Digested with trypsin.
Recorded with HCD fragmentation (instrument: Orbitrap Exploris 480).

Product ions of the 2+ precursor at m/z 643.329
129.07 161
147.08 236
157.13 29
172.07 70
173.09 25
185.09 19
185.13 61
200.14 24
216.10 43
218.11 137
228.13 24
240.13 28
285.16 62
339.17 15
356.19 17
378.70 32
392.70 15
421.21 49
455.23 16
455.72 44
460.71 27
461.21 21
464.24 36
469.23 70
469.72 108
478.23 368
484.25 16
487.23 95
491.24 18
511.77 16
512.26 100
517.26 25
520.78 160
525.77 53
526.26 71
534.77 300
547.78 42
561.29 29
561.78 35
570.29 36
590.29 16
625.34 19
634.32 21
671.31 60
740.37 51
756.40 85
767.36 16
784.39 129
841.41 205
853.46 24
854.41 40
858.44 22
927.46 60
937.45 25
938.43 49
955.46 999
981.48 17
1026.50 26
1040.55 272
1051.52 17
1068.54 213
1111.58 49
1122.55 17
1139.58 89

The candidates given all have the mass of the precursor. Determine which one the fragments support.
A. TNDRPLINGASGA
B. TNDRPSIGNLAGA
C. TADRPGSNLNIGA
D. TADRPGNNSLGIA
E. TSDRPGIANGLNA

Result: B, TNDRPSIGNLAGA.

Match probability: 0.99
Fragment ions: {"147.08": "y(2) +GA", "218.11": "y(3) +A", "216.10": "b(2) +TN", "487.23": "b(4) +DR", "671.31": "b(6) +PS", "784.39": "b(7) +I", "392.70": "b(7)^2", "841.41": "b(8) +G", "421.21": "b(8)^2", "955.46": "b(9) +N", "478.23": "b(9)^2", "1068.54": "b(10) +L", "534.77": "b(10)^2", "1139.58": "b(11) +A", "570.29": "b(11)^2", "129.07": "y(2)-18", "767.36": "b(7)-17", "937.45": "b(9)-18", "938.43": "b(9)-17", "469.23": "b(9)-18^2", "469.72": "b(9)-17^2", "1051.52": "b(10)-17", "525.77": "b(10)-18^2", "526.26": "b(10)-17^2", "1122.55": "b(11)-17", "561.29": "b(11)-18^2", "561.78": "b(11)-17^2", "590.29": "b(12)-17^2", "756.40": "a(7)", "927.46": "a(9)", "1040.55": "a(10)", "1111.58": "a(11)", "634.32": "precursor-18^2", "157.13": "int LA-28", "172.07": "int GN", "185.09": "int PS", "185.13": "int LA", "200.14": "int NL-28", "228.13": "int NL", "285.16": "int IGN", "356.19": "int GNLA"}